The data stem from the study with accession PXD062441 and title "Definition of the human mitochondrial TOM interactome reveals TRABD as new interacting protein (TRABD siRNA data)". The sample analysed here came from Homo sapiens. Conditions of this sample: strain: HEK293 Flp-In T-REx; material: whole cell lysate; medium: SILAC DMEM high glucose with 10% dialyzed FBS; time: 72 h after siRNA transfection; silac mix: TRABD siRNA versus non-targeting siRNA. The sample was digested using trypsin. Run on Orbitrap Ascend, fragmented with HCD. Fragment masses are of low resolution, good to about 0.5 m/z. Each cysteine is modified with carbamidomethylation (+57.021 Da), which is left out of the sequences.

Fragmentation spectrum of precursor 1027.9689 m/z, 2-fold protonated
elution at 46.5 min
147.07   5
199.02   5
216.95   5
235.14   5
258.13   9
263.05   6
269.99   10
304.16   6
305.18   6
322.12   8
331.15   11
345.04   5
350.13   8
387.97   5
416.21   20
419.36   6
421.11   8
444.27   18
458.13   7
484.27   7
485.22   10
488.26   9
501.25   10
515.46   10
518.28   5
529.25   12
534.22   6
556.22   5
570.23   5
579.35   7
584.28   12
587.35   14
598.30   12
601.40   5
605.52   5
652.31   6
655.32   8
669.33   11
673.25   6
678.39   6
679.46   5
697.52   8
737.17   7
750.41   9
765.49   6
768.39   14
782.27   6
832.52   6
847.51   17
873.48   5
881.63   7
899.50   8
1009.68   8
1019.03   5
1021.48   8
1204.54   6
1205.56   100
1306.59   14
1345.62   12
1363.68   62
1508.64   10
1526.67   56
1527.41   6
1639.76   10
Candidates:
1) ASEQIYGTPSSSPYECLR[+10.0083]	near certain, 99%
PTMs: a heavy SILAC label on R18 | Formula: C81[13C]6H133N19[15N]4O32S | Precursor mass error: -2.8 ppm | Share of listed intensity explained: 54% | Cleavages seen: 10 of 17 | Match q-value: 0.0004 | From protein: Dynactin subunit 1 (DCTN1, Q14203) | Location: 873-890 | Protein's organism: Homo sapiens | Observed mass: 2053.923 Da | Residues whose order the peaks leave open: A1-Q4, P9-S10, C16-R18
Fragment annotation:
147.07   5 (none)
199.02   5 (none)
216.95   5 (none)
235.14   5 (none)
258.13   9 (none)
263.05   6 (none)
269.99   10 (b3-H2O)
304.16   6 (none)
305.18   6 (none)
322.12   8 (none)
331.15   11 (none)
345.04   5 (none)
350.13   8 (none)
387.97   5 (none)
416.21   20 (b4)
419.36   6 (none)
421.11   8 (none)
444.27   18 (none)
458.13   7 (y3)
484.27   7 (none)
485.22   10 (none)
488.26   9 (none)
501.25   10 (a5)
515.46   10 (none)
518.28   5 (none)
529.25   12 (b5)
534.22   6 (none)
556.22   5 (none)
570.23   5 (y4-NH3)
579.35   7 (none)
584.28   12 (none)
587.35   14 (y4)
598.30   12 (none)
601.40   5 (none)
605.52   5 (none)
652.31   6 (none)
655.32   8 (none)
669.33   11 (none)
673.25   6 (none)
678.39   6 (none)
679.46   5 (none)
697.52   8 (none)
737.17   7 (none)
750.41   9 (y5)
765.49   6 (none)
768.39   14 (none)
782.27   6 (none)
832.52   6 (b8-H2O)
847.51   17 (y6)
873.48   5 (none)
881.63   7 (none)
899.50   8 (none)
1009.68   8 (none)
1019.03   5 (p-H2O++)
1021.48   8 (y8)
1204.54   6 (none)
1205.56   100 (y10)
1306.59   14 (y11)
1345.62   12 (y12-H2O)
1363.68   62 (y12)
1508.64   10 (y13-H2O)
1526.67   56 (y13)
1527.41   6 (none)
1639.76   10 (y14)